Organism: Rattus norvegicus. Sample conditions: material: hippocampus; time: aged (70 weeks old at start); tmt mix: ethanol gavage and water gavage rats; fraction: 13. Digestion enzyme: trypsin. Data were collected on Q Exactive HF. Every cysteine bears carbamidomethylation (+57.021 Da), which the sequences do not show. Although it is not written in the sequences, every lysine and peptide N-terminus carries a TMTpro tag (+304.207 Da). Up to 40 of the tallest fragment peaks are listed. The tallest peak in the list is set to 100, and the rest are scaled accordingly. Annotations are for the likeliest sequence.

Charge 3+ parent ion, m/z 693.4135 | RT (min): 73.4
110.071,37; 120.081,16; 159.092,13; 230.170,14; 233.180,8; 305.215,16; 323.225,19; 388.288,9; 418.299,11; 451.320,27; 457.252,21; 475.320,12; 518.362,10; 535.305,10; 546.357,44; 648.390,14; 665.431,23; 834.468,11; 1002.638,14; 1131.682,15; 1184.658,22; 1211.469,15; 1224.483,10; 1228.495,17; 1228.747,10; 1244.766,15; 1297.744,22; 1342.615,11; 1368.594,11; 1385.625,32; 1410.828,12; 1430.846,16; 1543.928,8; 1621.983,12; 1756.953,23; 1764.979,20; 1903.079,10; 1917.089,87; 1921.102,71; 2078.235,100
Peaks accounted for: y4 at 457.252, y6 +LK at 1002.638, y7 +E at 1131.682, y8 +L at 1244.766, y9 +W at 1430.846, y10 +I at 1543.928, b2 +TE at 535.305, b3 +I at 648.390, b4 +W at 834.468, b8 at 1621.983, precursor at 2078.235, imm. W at 159.092, intact tag at 305.215
ID: TEIWLELKPQGR
Reliability: 99%
Theoretical neutral mass: 2077.2181 Da; Mass error: +0.3 ppm; Share of listed intensity explained: 31%; Bond coverage: 6 of 11; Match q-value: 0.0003; Source protein: Protein kinase C theta type (Prkcq, Q9WTQ0); Species: Rattus norvegicus; Precursor neutral mass: 2077.219 Da; Residues the ladder does not order: T1-E2, L7-K8, P9-R12